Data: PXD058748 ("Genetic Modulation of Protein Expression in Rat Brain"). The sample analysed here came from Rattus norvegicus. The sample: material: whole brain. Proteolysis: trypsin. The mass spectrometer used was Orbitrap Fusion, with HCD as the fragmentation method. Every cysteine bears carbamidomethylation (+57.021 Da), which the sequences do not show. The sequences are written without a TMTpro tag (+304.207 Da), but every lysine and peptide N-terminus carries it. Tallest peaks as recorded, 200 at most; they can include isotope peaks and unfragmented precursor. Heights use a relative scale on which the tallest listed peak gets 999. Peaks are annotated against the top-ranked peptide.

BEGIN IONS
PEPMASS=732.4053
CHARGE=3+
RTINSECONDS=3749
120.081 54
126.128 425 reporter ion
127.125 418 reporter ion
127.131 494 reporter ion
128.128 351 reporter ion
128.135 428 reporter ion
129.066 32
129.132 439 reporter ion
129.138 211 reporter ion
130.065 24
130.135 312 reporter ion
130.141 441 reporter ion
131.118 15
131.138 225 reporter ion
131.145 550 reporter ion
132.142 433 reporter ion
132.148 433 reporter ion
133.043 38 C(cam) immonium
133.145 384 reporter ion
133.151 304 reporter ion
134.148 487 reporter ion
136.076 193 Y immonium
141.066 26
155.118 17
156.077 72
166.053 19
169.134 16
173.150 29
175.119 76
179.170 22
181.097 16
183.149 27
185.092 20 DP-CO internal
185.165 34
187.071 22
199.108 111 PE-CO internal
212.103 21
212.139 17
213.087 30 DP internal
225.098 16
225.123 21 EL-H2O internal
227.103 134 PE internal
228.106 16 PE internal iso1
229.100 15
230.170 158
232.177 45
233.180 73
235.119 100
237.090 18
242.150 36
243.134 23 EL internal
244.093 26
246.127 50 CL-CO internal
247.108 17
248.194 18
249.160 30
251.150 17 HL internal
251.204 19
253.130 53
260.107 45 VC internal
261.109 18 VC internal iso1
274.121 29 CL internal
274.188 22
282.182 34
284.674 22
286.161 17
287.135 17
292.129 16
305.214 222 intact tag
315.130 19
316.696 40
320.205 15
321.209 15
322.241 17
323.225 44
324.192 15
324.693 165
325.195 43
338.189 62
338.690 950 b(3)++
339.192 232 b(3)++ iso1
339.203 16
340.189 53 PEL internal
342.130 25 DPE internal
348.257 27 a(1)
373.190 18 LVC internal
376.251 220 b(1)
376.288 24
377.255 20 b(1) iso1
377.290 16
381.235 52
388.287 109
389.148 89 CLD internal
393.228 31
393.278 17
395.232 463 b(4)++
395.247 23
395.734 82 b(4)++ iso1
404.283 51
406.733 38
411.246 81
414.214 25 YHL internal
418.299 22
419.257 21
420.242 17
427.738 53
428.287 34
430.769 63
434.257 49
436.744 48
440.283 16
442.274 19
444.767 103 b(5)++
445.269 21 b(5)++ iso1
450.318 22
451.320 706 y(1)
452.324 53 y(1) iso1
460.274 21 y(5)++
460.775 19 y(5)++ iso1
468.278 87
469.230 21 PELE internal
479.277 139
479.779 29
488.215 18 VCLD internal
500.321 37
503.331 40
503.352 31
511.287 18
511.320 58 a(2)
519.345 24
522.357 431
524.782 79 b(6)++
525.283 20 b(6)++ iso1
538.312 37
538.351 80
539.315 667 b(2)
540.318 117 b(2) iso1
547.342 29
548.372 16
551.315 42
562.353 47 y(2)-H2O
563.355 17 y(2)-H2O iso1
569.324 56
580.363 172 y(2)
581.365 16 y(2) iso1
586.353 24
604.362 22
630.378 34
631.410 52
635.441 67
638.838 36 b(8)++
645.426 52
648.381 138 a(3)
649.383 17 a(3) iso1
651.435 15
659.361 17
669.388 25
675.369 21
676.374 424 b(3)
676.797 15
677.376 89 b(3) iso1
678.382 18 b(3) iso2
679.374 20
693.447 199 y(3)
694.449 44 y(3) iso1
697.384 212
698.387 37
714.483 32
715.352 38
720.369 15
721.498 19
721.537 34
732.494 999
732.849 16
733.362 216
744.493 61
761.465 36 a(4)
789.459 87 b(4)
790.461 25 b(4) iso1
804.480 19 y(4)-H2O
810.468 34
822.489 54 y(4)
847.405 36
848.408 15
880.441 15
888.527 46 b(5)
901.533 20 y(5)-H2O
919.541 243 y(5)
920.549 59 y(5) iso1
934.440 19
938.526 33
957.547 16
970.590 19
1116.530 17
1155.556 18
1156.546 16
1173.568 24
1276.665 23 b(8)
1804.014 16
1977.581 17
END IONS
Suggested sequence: AYHLVCLDPELEK, probability 99%
Calculated mass: 2194.1953 Da | Error: -0.6 ppm | Bonds covered: 11 of 12 | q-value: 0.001 | Neutral mass: 2194.194 Da | Order not shown by the fragments: L7-D8